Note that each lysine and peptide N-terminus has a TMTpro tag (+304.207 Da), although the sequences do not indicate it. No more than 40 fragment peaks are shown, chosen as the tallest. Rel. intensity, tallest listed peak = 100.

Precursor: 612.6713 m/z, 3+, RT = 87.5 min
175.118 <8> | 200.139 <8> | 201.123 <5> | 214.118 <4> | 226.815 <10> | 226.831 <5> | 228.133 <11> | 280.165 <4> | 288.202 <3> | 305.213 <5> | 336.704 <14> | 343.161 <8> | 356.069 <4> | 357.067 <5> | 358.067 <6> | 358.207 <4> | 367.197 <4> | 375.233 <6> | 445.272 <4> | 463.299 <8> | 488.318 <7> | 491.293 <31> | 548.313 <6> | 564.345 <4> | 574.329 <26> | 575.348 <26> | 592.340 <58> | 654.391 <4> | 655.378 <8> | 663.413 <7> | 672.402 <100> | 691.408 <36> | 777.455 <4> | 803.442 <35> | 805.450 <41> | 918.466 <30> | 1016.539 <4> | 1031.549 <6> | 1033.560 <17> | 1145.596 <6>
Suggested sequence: WTVNLDMPSLSLR
Estimated confidence: almost certain, 99%
Mods: only the fixed ones | Calculated mass: 1834.9936 Da | Mass error: -0.8 ppm | Matched intensity: 92% | Order taken from the database: none
Peak annotations:
m/z 175.118: y1
m/z 200.139: internal NL-CO
m/z 201.123: internal TV
m/z 214.118: internal VN
m/z 228.133: internal NL
m/z 288.202: y2
m/z 305.213: whole tag
m/z 336.704: y6²⁺
m/z 343.161: internal NLD
m/z 358.207: y3-NH3
m/z 375.233: y3
m/z 463.299: a1
m/z 488.318: y4
m/z 491.293: b1
m/z 564.345: a2
m/z 574.329: b2-H2O
m/z 575.348: y5
m/z 592.340: b2
m/z 654.391: y6-H2O
m/z 655.378: y6-NH3
m/z 663.413: a3
m/z 672.402: y6
m/z 691.408: b3
m/z 777.455: a4
m/z 803.442: y7
m/z 805.450: b4
m/z 918.466: y8
m/z 1016.539: b6-NH3
m/z 1031.549: y9
m/z 1033.560: b6
m/z 1145.596: y10

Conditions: Protein cleavage by trypsin. Run on Orbitrap Fusion Lumos.